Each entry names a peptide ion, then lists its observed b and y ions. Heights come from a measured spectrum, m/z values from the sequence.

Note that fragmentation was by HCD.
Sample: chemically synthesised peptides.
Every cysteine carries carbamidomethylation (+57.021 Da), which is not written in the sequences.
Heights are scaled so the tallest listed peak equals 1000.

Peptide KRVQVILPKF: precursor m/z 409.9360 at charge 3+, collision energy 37
166.086; 640 <y1>
192.640; 120 <b3^2>
256.669; 60 <b4^2>
285.203; 80 <b2>
294.181; 560 <y2>
306.203; 200 <b5^2>
362.745; 120 <b6^2>
384.272; 120 <b3>
391.234; 1000 <y3>
504.318; 220 <y4>
512.330; 460 <b4>
550.353; 20 <y9^2>
611.399; 600 <b5>
617.402; 40 <y5>
724.483; 660 <b6>
837.567; 260 <b7>

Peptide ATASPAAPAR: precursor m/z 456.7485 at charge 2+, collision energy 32
173.092; 200 <b2>
175.119; 70 <y1>
244.129; 20 <b3>
291.672; 350 <y6^2>
331.161; 60 <b4>
335.188; 50 <y7^2>
343.209; 140 <y3>
414.246; 140 <y4>
485.283; 250 <y5>
582.336; 1000 <y6>
669.368; 250 <y7>
740.405; 290 <y8>

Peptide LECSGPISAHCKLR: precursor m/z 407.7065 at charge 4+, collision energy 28
175.119; 50 <y1>
243.134; 70 <b2>
288.203; 30 <y2>
288.668; 20 <y4^2>
291.157; 10 <y7^3>
357.197; 330 <y5^2>
361.203; 200 <y9^3>
380.210; 20 <y10^3>
392.716; 130 <y6^2>
403.165; 30 <b3>
416.298; 40 <y3>
436.232; 1000 <y7^2>
462.564; 30 <y12^3>
490.197; 20 <b4>
492.774; 440 <y8^2>
541.300; 240 <y9^2>
547.218; 220 <b5>
569.811; 100 <y10^2>
576.329; 190 <y4>
613.327; 120 <y11^2>
644.271; 30 <b6>
713.388; 70 <y5>
784.425; 30 <y6>
871.457; 80 <y7>

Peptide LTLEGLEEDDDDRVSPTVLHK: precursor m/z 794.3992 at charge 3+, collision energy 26
147.113; 30 <y1>
215.139; 340 <b2>
284.172; 70 <y2>
328.223; 30 <b3>
397.256; 40 <y3>
457.266; 90 <b4>
514.287; 30 <b5>
518.817; 20 <y9^2>
576.330; 50 <y10^2>
627.371; 20 <b6>
633.844; 30 <y11^2>
691.357; 50 <y12^2>
694.425; 30 <y6>
748.871; 90 <y13^2>
781.457; 20 <y7>
813.392; 220 <y14^2>
877.913; 460 <y15^2>
934.455; 200 <y16^2>
962.966; 1000 <y17^2>
1027.487; 560 <y18^2>
1036.626; 10 <y9>
1049.513; 10 <b19^2>
1084.029; 480 <y19^2>
1134.553; 130 <y20^2>
1151.653; 10 <y10>

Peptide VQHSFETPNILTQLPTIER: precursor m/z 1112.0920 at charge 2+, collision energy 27
175.119; 80 <y1>
304.162; 40 <y2>
365.193; 350 <b3>
452.225; 160 <b4>
599.294; 150 <b5>
615.346; 480 <y5>
829.384; 400 <b7>
856.489; 70 <y7>
957.536; 210 <y8>
998.529; 850 <y17^2>
1070.620; 300 <y9>
1153.564; 130 <b10>
1266.648; 70 <b11>
1394.800; 1000 <y12>
1495.848; 350 <y13>
1608.838; 190 <b14>
1624.891; 200 <y14>
1771.959; 190 <y15>
1858.991; 170 <y16>

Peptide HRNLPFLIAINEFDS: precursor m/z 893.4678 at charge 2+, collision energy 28
221.077; 70 <y2>
294.167; 70 <b2>
368.145; 163 <y3>
408.210; 47 <b3>
439.753; 256 <b7^2>
496.295; 512 <b8^2>
497.188; 70 <y4>
521.294; 372 <b4>
531.814; 977 <b9^2>
588.356; 256 <b10^2>
611.231; 163 <y5>
618.347; 47 <b5>
645.378; 326 <b11^2>
709.899; 1000 <b12^2>
724.315; 70 <y6>
765.415; 163 <b6>
783.433; 302 <b13^2>
795.352; 140 <y7>
840.946; 698 <b14^2>
878.500; 372 <b7>
908.436; 70 <y8>
991.584; 907 <b8>
1062.621; 465 <b9>
1175.705; 512 <b10>
1265.641; 93 <y11>
1289.748; 116 <b11>
1418.790; 116 <b12>

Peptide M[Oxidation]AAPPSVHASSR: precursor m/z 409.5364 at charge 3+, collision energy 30
175.119; 60 <y1>
219.080; 270 <b2>
262.151; 10 <y2>
279.143; 240 <y5^2>
290.117; 120 <b3>
328.677; 40 <y6^2>
349.183; 110 <y3>
372.193; 80 <y7^2>
404.195; 10 <b8^2>
420.220; 360 <y4>
420.720; 540 <y8^2>
469.246; 1000 <y9^2>
504.765; 20 <y10^2>
557.279; 270 <y5>
656.347; 60 <y6>
743.379; 140 <y7>
840.432; 420 <y8>
937.485; 20 <y9>